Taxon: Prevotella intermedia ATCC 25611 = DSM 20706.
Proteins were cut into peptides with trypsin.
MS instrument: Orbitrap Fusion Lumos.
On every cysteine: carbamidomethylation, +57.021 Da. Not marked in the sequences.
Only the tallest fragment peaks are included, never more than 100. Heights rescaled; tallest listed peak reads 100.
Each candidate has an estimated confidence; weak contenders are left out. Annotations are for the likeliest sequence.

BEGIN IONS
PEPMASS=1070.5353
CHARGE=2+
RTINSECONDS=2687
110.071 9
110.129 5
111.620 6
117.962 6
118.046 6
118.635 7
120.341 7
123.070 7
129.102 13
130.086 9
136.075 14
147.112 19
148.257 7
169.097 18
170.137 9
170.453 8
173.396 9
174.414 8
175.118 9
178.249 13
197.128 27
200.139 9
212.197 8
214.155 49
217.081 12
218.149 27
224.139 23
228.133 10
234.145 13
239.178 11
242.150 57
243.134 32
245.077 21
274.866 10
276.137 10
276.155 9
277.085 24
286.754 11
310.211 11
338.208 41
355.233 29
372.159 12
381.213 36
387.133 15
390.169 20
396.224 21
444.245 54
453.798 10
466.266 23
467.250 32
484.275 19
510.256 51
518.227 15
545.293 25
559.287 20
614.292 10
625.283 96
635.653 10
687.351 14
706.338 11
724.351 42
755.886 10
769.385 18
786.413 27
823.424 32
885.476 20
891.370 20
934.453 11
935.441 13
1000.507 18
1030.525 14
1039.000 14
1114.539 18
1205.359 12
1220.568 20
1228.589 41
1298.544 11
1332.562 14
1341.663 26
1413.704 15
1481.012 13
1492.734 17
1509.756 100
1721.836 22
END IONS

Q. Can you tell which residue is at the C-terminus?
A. It is lysine (K).

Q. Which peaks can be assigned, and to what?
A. 147.112 (y1), 218.149 (y2), 381.213 (y3), 510.256 (y4), 625.283 (y5), 724.351 (y6), 823.424 (y7), 1114.539 (y9), 1228.589 (y10), 1341.663 (y11), 1509.756 (y13), 242.150 (b2), 355.233 (b3), 484.275 (b4), 129.102 (y1-18), 130.086 (y1-17), 200.139 (y2-18), 706.338 (y6-18), 934.453 (y8-17), 1492.734 (y13-17), 1721.836 (y15-64), 224.139 (b2-18), 338.208 (b3-17), 466.266 (b4-18), 467.250 (b4-17), 214.155 (a2), 169.097 (internal PA), 217.081 (internal N(deam)E-28), 228.133 (internal LN), 243.134 (internal IE), 245.077 (internal N(deam)E), 277.085 (internal EM(ox)), 372.159 (internal IEM(ox)-18), 390.169 (internal IEM(ox)), 396.224 (internal PALN), 559.287 (internal PALNY), 136.075 (imm(Y))

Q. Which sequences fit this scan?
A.
- QLIEM(ox)PALNYQVVN(deam)EYAK, 99%